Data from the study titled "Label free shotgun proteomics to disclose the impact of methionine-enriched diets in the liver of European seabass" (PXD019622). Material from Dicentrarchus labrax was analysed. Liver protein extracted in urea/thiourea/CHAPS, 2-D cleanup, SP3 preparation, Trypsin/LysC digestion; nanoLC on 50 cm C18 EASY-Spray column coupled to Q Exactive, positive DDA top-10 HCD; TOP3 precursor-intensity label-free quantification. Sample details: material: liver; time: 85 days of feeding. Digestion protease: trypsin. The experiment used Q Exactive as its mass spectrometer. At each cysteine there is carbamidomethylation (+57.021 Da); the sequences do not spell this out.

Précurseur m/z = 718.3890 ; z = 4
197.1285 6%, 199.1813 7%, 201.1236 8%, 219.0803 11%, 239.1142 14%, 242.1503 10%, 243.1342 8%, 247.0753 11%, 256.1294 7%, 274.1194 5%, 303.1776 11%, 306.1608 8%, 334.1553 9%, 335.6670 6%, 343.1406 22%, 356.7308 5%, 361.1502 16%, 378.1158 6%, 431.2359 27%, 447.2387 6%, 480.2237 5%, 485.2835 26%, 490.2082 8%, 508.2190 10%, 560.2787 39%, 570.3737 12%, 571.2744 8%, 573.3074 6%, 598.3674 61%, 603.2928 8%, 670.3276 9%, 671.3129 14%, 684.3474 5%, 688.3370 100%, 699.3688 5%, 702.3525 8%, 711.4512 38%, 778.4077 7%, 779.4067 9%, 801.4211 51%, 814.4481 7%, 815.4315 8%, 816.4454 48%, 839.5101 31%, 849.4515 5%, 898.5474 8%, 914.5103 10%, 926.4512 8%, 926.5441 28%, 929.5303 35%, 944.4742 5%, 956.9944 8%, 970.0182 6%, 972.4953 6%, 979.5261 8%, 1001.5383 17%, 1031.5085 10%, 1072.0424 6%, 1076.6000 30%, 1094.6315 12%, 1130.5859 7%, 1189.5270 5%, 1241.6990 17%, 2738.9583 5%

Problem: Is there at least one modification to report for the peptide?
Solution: No, none to report.

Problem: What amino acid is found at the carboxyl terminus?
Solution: Arginine, i.e. R.

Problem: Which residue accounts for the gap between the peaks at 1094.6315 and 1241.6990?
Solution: Delta = 147.0675; match: phenylalanine (F) (residue mass 147.0684).

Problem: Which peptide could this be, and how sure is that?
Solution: RVTQILQSPAFKEELESLIQEQQR
Confidence: secure

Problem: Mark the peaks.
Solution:
ion	m/z
y2	303.1776
y3	431.2359
y4	560.2787
y5	688.3370
y6	801.4211
y7	914.5103
y8	1001.5383
y9	1130.5859
y13++	815.4315
b4	485.2835
b5	598.3674
b6	711.4512
b7	839.5101
b8	926.5441
b10	1094.6315
b11	1241.6990
b14++	814.4481
y5-H2O	670.3276
y5-NH3	671.3129
y5-H2O++	335.6670
y18-NH3++	1072.0424
b17-H2O++	970.0182
a5	570.3737
a8	898.5474
VT internal	201.1236
QI internal	242.1503
EL internal	243.1342
SPA internal	256.1294
PAFKE internal	573.3074

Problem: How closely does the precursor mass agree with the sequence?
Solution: theoretical_mz=718.3897; error=-1.0 ppm.

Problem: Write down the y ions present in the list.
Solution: y2, y3, y4, y5, y6, y7, y8, y9 and y13.